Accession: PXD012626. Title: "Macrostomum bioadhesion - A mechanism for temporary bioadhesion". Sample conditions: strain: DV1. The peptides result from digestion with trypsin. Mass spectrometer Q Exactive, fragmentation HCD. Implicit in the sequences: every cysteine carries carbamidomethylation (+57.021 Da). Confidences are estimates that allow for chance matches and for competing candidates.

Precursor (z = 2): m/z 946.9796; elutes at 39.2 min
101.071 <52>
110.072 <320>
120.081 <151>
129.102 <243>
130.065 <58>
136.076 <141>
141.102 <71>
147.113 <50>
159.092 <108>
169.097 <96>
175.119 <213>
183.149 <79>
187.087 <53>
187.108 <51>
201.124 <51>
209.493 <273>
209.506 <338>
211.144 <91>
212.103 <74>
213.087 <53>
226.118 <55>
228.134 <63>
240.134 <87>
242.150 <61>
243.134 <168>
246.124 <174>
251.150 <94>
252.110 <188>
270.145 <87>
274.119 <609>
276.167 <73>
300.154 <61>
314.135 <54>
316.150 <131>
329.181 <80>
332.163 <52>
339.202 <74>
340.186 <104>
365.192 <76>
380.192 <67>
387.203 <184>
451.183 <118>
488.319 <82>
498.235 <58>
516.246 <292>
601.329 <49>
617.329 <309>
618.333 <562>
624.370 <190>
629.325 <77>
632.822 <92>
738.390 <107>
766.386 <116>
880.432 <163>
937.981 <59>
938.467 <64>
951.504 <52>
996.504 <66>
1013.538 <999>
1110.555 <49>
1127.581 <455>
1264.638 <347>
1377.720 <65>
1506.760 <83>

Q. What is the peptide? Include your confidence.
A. SWIELHNPANNELVTR
Estimated probability: 0.99

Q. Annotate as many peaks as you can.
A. 110.072 = imm(H), 141.102 = internal PA-CO, 159.092 = imm(W), 169.097 = internal PA, 175.119 = y1, 201.124 = internal VT, 212.103 = internal NP, 243.134 = internal IE, 246.124 = a2, 251.150 = internal LH, 252.110 = internal HN, 274.119 = b2, 276.167 = y2, 365.192 = internal LHN, 380.192 = internal ELH, 387.203 = b3, 488.319 = y4, 498.235 = b4-H2O, 516.246 = b4, 629.325 = b5, 632.822 = y11²⁺, 738.390 = a6, 766.386 = b6, 880.432 = b7, 937.981 = precursor-H2O²⁺, 938.467 = precursor-NH3²⁺, 996.504 = y9-NH3, 1013.538 = y9, 1110.555 = y10-NH3, 1127.581 = y10, 1264.638 = y11, 1377.720 = y12, 1506.760 = y13

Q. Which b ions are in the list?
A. b2, b3, b4, b5, b6 and b7.

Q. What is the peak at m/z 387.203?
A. The signal at m/z 387.203 is annotated b3: the first 3 residues (SWI), charge 1+.